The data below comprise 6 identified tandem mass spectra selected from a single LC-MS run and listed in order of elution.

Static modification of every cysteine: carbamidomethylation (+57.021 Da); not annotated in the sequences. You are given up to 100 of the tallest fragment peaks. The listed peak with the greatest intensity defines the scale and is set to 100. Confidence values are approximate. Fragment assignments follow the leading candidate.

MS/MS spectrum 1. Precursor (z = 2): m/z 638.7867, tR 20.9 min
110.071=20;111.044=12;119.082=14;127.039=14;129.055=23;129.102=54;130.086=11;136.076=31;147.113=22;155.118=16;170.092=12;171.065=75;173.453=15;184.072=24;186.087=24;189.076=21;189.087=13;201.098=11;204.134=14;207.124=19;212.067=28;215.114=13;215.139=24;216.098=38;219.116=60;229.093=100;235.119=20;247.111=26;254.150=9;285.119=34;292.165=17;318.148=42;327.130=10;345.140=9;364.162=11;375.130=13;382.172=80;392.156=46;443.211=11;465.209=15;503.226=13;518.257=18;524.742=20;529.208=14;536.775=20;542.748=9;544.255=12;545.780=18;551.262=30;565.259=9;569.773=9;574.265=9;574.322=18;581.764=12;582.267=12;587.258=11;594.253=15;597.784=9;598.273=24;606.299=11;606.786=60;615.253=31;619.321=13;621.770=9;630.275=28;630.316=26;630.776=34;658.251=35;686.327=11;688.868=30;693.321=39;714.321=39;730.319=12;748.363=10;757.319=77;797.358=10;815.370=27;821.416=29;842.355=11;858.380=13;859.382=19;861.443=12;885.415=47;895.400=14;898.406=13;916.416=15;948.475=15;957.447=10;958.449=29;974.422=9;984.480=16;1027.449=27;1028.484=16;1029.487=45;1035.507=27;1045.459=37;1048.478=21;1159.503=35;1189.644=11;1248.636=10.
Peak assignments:
110.071,imm. H
136.076,imm. Y
201.098,a(2)
212.067,b(2)-17
229.093,b(2)
285.119,y(2)
364.162,a(3)
375.130,b(3)-17
382.172,y(3)
392.156,b(3)
443.211,y(7)(2+)
465.209,y(4)-64
503.226,b(4)-17
524.742,y(8)(2+)
529.208,y(4)
565.259,b(9)(2+)
581.764,y(9)(2+)
582.267,y(9)(2+) M+1
594.253,y(5)-64
606.786,p-64(2+)
619.321,b(5)
630.275,p-17(2+)
630.776,p-17(2+) M+1
658.251,y(5)
693.321,y(6)-64
748.363,b(6)
757.319,y(6)
821.416,y(7)-64
885.415,y(7)
895.400,b(7)
984.480,y(8)-64
1048.478,y(8)
Top hit: NNYKVEM(ox)PHE (99%)
PTMs: oxidation on M7
Calculated monoisotopic mass: 1275.5554 Da
Bonds covered: 9 of 9
From protein: NTP transferase domain-containing protein (SMUL_2481, A0AA86AN62)
Residues: 243-252
Neutral mass: 1275.559 Da
Residues whose order the peaks leave open: none

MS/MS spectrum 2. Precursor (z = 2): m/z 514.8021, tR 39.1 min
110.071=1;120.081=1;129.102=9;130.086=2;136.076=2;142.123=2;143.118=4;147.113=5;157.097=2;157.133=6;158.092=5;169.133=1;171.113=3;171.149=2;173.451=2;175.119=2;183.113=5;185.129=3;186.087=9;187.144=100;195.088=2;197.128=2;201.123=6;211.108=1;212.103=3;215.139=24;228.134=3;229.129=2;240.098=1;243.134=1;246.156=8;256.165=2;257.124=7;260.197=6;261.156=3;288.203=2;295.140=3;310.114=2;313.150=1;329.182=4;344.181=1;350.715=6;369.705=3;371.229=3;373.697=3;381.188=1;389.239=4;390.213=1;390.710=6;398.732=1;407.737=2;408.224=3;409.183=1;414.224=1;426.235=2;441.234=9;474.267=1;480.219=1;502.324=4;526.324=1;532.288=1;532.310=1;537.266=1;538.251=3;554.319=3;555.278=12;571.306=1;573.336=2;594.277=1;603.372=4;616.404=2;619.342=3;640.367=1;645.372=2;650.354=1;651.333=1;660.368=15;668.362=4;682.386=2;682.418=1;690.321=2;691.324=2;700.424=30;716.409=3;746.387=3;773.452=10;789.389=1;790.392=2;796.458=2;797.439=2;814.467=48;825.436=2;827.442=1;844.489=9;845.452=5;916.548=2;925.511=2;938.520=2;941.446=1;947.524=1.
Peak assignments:
129.102,y(1)-18
130.086,y(1)-17
147.113,y(1)
187.144,a(2)
197.128,b(2)-18
212.103,int NP
215.139,b(2)
228.134,int IN
243.134,int LE
260.197,y(2)
295.140,int NPT-18
313.150,int NPT
329.182,b(3)
344.181,int TLE
350.715,y(6)(2+)
371.229,y(3)-18
389.239,y(3)
398.732,y(7)-18(2+)
407.737,y(7)(2+)
408.224,b(4)-18
426.235,b(4)
441.234,int PTLE
502.324,y(4)
554.319,int PTLEI
603.372,y(5)
640.367,b(6)
682.418,y(6)-18
700.424,y(6)
796.458,y(7)-18
797.439,y(7)-17
814.467,y(7)
Top hit: TINPTLEIK (99%)
PTMs: none
Calculated monoisotopic mass: 1027.5914 Da
Bonds covered: 7 of 8
Neutral mass: 1027.590 Da
Residues whose order the peaks leave open: T1-I2
Another precursor seems to contribute: NAAISVLDAR (2+), giving y(1) 175.119, b(2) 186.087, y(2) 246.156, b(3) 257.124, y(4) 474.267, y(5) 573.336, y(6) 660.368, y(7) 773.452, y(8) 844.489

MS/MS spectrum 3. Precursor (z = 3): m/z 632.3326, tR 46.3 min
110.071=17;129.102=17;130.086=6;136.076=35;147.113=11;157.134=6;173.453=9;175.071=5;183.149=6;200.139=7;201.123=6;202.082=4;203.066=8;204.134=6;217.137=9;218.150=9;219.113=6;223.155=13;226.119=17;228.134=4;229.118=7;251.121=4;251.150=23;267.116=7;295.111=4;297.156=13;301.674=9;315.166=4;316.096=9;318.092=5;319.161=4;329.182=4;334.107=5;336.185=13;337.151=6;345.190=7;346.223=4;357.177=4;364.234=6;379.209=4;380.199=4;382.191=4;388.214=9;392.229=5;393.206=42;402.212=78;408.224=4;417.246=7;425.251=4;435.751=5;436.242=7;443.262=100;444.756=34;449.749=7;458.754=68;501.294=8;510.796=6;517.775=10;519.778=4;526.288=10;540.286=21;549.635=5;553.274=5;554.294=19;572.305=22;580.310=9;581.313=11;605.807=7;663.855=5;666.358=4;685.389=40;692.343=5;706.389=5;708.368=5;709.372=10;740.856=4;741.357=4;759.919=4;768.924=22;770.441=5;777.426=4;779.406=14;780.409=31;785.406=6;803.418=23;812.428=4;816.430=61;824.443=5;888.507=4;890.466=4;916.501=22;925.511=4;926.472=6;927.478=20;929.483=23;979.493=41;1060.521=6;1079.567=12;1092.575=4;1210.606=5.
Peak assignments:
110.071,imm. H
129.102,y(1)-18
130.086,y(1)-17
136.076,imm. Y
147.113,y(1)
200.139,y(2)-18
201.123,y(2)-17
202.082,int SN
218.150,y(2)
223.155,a(2)
226.119,int PQ
228.134,int NL
251.150,b(2)
267.116,int YM-28
295.111,int YM
297.156,int PQA
301.674,b(5)(2+)
315.166,int SNL
329.182,y(3)-17
336.185,b(6)-18(2+)
345.190,b(6)(2+)
346.223,b(3)-18
364.234,b(3)
393.206,b(7)-18(2+)
402.212,b(7)(2+)
425.251,y(4)-18
443.262,y(4)
449.749,b(8)-18(2+)
458.754,b(8)(2+)
501.294,b(4)
540.286,b(9)(2+)
554.294,y(5)-18
572.305,y(5)
605.807,b(10)(2+)
685.389,y(6)
785.406,b(7)-18
803.418,b(7)
816.430,y(7)
888.507,a(8)
916.501,b(8)
979.493,y(8)
1079.567,b(9)
1092.575,y(9)
1210.606,b(10)
Top hit: HIIHTSNLYMIEPQAK (99%)
PTMs: none
Calculated monoisotopic mass: 1893.9771 Da
Bonds covered: 13 of 15
From protein: Acetylornithine aminotransferase (argD, A0AA86AKJ2)
Residues: 67-82
Neutral mass: 1893.976 Da
Residues whose order the peaks leave open: H1-I2, P13-Q14
Another precursor seems to contribute: IDQPLSNSIIKDHLDGK (3+), giving y(2) 204.134, b(2) 229.118, y(3) 319.161, b(3) 357.177, y(7) 812.428, y(8) 925.511

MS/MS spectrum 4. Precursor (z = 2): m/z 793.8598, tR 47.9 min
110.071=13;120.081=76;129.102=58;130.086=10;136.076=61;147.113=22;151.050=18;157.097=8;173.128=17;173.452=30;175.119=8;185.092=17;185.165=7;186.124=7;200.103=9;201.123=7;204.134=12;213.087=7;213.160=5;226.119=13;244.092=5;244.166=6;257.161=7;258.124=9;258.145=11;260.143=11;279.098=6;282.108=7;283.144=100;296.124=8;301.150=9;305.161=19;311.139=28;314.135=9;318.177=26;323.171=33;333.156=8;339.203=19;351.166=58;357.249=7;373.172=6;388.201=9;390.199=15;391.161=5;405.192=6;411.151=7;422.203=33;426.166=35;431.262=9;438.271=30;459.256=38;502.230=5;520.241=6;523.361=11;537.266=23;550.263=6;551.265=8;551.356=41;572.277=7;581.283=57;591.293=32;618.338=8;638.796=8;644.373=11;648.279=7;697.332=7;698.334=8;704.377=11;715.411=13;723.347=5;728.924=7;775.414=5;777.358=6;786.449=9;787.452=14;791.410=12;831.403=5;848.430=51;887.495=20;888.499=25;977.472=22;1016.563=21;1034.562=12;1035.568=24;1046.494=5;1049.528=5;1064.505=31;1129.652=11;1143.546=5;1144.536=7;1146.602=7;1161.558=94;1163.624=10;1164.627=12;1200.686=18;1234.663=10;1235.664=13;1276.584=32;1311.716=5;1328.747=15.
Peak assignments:
120.081,imm. F
129.102,y(1)-18
130.086,y(1)-17
136.076,imm. Y
147.113,y(1)
157.097,int PS-28
173.128,int SI-28
185.092,int PS
186.124,y(2)-18
201.123,int SI
204.134,y(2)
213.087,int DP
258.145,int GSI
279.098,int YD
283.144,a(2)
296.124,int PSE-18
301.150,y(3)-17
311.139,b(2)
314.135,int PSE
318.177,y(3)
426.166,b(3)
431.262,y(4)
572.277,y(11)-18(2+)
581.283,y(11)(2+)
591.293,y(5)
638.796,y(12)(2+)
704.377,y(6)
791.410,y(7)
831.403,y(8)-17
848.430,y(8)
977.472,y(9)
1046.494,y(10)-18
1064.505,y(10)
1143.546,y(11)-18
1144.536,y(11)-17
1161.558,y(11)
1276.584,y(12)
Top hit: FYDPSEGSICINGK (99%)
PTMs: only the fixed ones
Calculated monoisotopic mass: 1585.7083 Da
Bonds covered: 12 of 13
From protein: Lipid A export ATP-binding/permease protein (SMUL_1473, A0AA86ANK7)
Residues: 385-398
Neutral mass: 1585.705 Da
Residues whose order the peaks leave open: F1-Y2
Another precursor seems to contribute: MKQALSELQIEGIK (2+), giving b(2) 260.143, b(3) 388.201, y(9) 1016.563, y(10) 1129.652, y(11) 1200.686, y(12) 1328.747

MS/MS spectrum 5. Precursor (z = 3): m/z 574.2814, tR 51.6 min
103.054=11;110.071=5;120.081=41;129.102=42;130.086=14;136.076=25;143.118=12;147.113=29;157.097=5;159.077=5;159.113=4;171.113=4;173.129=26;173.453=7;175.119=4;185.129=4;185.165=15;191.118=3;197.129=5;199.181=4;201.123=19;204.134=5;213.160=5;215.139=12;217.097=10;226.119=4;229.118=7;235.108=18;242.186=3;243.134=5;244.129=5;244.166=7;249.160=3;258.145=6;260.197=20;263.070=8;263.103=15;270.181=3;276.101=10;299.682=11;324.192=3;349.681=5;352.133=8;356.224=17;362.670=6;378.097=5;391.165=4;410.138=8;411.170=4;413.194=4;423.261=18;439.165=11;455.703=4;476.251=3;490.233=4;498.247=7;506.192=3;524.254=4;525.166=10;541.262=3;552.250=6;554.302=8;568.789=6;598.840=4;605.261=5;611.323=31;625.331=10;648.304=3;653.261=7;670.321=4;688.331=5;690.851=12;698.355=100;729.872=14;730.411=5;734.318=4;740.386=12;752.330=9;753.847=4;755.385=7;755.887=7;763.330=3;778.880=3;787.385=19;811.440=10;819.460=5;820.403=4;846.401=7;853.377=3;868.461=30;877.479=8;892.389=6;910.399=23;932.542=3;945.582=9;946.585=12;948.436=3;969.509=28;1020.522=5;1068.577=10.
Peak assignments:
120.081,imm. F
129.102,y(1)-18
130.086,y(1)-17
136.076,imm. Y
143.118,int GI-28
147.113,y(1)
159.077,int TG
171.113,int GI
173.129,int VT-28
201.123,int VT
235.108,a(2)
242.186,y(2)-18
244.129,int DK
258.145,int VTG
260.197,y(2)
263.070,int DM(ox)
263.103,b(2)
276.101,int SGM
349.681,y(6)(2+)
352.133,int GMY
378.097,int DM(ox)D
391.165,int M(ox)DK
410.138,b(3)
423.261,y(3)
439.165,int SGMY
455.703,b(8)(2+)
476.251,y(9)-18(2+)
490.233,int M(ox)DKV
506.192,int DM(ox)DK
525.166,b(4)
554.302,y(4)
598.840,y(11)(2+)
611.323,y(5)
653.261,b(5)
688.331,b(6)-64
698.355,y(6)
729.872,y(13)(2+)
734.318,b(6)-18
752.330,b(6)
755.385,y(14)-64(2+)
755.887,y(14)-64(2+) M+1
787.385,y(14)(2+)
811.440,y(7)
846.401,b(8)-64
853.377,b(7)
868.461,y(8)
892.389,b(8)-18
910.399,b(8)
969.509,y(9)
1068.577,y(10)
Top hit: FDM(ox)DKVTGISGMYLK (99%)
PTMs: oxidation on M3
Calculated monoisotopic mass: 1719.8212 Da
Bonds covered: 14 of 14
From protein: DUF3373 domain-containing protein (SMUL_3260, A0AA86ARK4)
Residues: 211-225
Neutral mass: 1719.822 Da
Residues whose order the peaks leave open: none

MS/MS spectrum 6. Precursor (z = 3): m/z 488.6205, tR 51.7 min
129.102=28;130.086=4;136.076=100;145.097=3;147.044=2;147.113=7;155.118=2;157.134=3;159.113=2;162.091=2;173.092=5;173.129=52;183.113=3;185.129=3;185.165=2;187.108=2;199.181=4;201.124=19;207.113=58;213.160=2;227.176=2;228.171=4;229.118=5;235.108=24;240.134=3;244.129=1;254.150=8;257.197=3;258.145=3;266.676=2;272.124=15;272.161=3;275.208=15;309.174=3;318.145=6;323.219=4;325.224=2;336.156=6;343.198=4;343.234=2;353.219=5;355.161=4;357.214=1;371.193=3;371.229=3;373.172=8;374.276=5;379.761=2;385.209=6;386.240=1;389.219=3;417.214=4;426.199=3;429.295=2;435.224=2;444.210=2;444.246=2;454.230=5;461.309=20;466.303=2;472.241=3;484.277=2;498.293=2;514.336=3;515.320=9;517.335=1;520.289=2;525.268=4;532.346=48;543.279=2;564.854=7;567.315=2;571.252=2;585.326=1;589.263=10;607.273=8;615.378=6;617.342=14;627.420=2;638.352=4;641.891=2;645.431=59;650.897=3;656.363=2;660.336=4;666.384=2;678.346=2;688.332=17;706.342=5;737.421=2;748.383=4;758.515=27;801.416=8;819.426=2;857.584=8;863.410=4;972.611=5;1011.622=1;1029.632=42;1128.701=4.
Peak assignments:
129.102,y(1)-18
130.086,y(1)-17
136.076,imm. Y
145.097,int AT-28
147.113,y(1)
157.134,int IA-28
159.113,int SV-28
173.092,int AT
173.129,int TV-28
183.113,int TV-18
185.129,int IA
185.165,int VI-28
187.108,int SV
199.181,int II-28
201.124,int TV
207.113,a(2)
213.160,int VI
227.176,int II
228.171,int VK
235.108,b(2)
240.134,int TVG-18
254.150,int ATV-18
257.197,y(2)-18
258.145,int TVG
266.676,y(5)(2+)
272.124,int VGD
272.161,int ATV
275.208,y(2)
318.145,b(3)-18
323.219,y(6)(2+)
336.156,b(3)
371.193,int VGDV
371.229,int IASV
373.172,int TVGD
374.276,y(3)
379.761,y(7)(2+)
385.209,int GDVI
386.240,int ASVK
417.214,b(4)-18
429.295,y(8)(2+)
435.224,b(4)
461.309,y(4)
514.336,y(5)-18
515.320,y(10)(2+)
532.346,y(5)
564.854,y(11)(2+)
589.263,b(6)-18
607.273,b(6)
615.378,y(12)(2+)
627.420,y(6)-18
641.891,y(13)-18(2+)
645.431,y(6)
650.897,y(13)(2+)
678.346,a(7)
688.332,b(7)-18
706.342,b(7)
758.515,y(7)
801.416,b(8)-18
819.426,b(8)
857.584,y(8)
972.611,y(9)
1011.622,y(10)-18
1029.632,y(10)
1128.701,y(11)
Top hit: YATVGDVIIASVKK (99%)
PTMs: none
Calculated monoisotopic mass: 1462.8395 Da
Bonds covered: 13 of 13
From protein: Large ribosomal subunit protein uL14 (rplN, A0AA86E0N2)
Residues: 32-45
Neutral mass: 1462.840 Da
Residues whose order the peaks leave open: none
Another precursor seems to contribute: IDMPTFPR (2+), giving b(2) 229.118, y(4) 520.289, y(5) 617.342, y(6) 748.383, y(7) 863.410

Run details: The study covers Sulfurospirillum multivorans and Sulfurospirillum cavolei NBRC 109482. The sample: material: cells; extract: crude extract, short SDS gel cleanup. The enzyme used for digestion was trypsin. The measurements used Orbitrap Fusion as the mass spectrometer and HCD for fragmentation.